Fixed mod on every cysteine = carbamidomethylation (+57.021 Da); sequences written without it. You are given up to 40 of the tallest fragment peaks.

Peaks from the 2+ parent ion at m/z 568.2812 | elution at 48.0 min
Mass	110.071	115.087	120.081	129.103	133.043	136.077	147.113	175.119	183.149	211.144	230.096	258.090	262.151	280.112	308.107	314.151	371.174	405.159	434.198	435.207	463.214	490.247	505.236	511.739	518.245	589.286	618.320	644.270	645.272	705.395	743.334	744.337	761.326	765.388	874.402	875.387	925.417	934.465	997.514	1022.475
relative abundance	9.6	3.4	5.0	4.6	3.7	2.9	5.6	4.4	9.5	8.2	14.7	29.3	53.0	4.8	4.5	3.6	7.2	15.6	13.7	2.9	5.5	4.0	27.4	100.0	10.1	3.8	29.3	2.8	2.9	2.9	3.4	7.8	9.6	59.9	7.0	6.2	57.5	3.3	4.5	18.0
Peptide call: IPCFLAGDSR
Certainty: near certain, 99%
Modified residues: only the fixed ones
Formula: C49H78N14O15S
Calculated monoisotopic mass: 1134.5492 Da
Precursor error: -1.2 ppm
Intensity explained: 85%
Protein: Eosinophil peroxidase (Epx, D3ZSY4)
Protein positions: 369-378
Taxon: Rattus norvegicus
Assigned peaks:
Imm-F 120.081
Imm-C(cam) 133.043
y1 175.119
a2 183.149
b2 211.144
int PC-CO 230.096
int PC 258.090
y2 262.151
int CF-CO 280.112
int CF 308.107
b3 371.174
int PCF 405.159
y4 434.198
y8²⁺ 463.214
a4 490.247
y5 505.236
y9²⁺ 511.739
b4 518.245
y6 618.320
y7 765.388
y8 925.417
y9 1022.475

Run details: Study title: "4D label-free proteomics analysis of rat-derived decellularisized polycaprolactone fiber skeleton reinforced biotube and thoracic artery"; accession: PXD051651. Material from Rattus norvegicus was analysed. Sample details: material: decellularized polycaprolactone fiber reinforced biotube. The digesting enzyme was trypsin. Instrument = Orbitrap Fusion; fragmentation = HCD.